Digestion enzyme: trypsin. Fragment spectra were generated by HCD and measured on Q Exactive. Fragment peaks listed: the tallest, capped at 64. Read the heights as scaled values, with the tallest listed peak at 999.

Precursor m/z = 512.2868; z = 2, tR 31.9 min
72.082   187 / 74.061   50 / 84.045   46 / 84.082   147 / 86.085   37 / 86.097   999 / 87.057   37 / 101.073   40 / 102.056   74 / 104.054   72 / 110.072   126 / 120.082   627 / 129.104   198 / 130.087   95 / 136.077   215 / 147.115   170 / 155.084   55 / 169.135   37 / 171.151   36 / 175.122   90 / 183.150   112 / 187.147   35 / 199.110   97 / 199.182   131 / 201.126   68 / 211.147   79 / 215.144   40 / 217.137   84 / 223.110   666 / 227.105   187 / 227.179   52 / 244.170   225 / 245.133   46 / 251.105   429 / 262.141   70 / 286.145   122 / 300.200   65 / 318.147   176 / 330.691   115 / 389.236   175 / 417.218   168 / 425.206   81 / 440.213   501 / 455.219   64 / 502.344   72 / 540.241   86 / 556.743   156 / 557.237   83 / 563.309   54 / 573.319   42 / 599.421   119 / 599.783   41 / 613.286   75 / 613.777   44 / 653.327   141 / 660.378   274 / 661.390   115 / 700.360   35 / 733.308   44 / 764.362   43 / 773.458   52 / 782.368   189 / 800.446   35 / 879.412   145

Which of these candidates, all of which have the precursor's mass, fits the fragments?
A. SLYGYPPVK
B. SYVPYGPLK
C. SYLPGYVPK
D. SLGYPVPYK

Select C (SYLPGYVPK). Number of matched b and y ions: 4 for A, 4 for B, 7 for C and 2 for D.

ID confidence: 98%
Explained peaks:
ion	m/z
y1	147.115
y2	244.170
y5	563.309
y6	660.378
y6^2+	330.691
y7	773.458
b2	251.105
y1-H2O	129.104
y1-NH3	130.087
a2	223.110
internal PGY	318.147
internal PGYV	417.218
Imm-V	72.082
Imm-K-NH3	84.082
Imm-L/I	86.097
Imm-Y	136.077